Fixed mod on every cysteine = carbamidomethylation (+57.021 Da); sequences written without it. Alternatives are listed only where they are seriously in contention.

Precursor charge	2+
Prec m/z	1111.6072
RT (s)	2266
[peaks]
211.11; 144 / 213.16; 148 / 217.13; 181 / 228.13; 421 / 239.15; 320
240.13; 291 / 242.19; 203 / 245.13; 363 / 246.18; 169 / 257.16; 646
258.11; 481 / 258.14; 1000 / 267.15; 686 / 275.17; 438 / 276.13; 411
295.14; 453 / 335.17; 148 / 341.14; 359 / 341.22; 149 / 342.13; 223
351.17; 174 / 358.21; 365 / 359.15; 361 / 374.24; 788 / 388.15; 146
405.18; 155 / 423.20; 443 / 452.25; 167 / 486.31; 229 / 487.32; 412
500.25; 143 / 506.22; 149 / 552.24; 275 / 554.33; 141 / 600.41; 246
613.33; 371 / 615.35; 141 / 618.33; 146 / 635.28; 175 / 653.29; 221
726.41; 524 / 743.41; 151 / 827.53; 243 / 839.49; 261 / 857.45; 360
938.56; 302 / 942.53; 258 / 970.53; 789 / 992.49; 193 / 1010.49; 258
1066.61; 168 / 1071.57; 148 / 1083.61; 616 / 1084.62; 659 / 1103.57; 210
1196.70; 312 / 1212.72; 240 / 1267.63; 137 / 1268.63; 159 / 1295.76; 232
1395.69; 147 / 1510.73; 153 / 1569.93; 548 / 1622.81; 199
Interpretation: FFQETPFLKEQGGIIIVQK
Probability: 0.99
Mods: none
Monoisotopic mass: 2221.2147 Da
Bonds covered: 11 of 18
Labelled peaks: 258.14 y2-NH3+; 374.24 y3+; 267.15 a2+; 257.16 y2-H2O+; 1569.93 y14+; 258.11 internal-QE; 295.14 b2+; 423.20 b3+; 275.17 y2+; 228.13 internal-VQ; 487.32 y4+; 276.13 internal-FQ; 358.21 internal-PFL; 245.13 internal-PF; 359.15 internal-QET; 341.14 internal-QET-H2O; 938.56 y9-NH3+; 552.24 b4+; 1010.49 b8+; 600.41 y5+; 827.53 y8+; 1212.72 y11+; 486.31 internal-PFLK; 653.29 b5+; 242.19 internal-LK; 1622.81 b14+; 992.49 b8-H2O+; 217.13 internal-PF-CO; 635.28 b5-H2O+; 1268.63 b10+ isotope; 405.18 internal-FQE; 743.41 internal-PFLKEQ; 341.22 internal-IVQ; 506.22 internal-FQET; 213.16 internal-IV; 1395.69 b11+; 615.35 internal-PFLKE; 1267.63 b10+

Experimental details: The sample was taken from Flavobacterium johnsoniae UW101. Proteolysis: trypsin. Spectra were acquired on Orbitrap Fusion Lumos.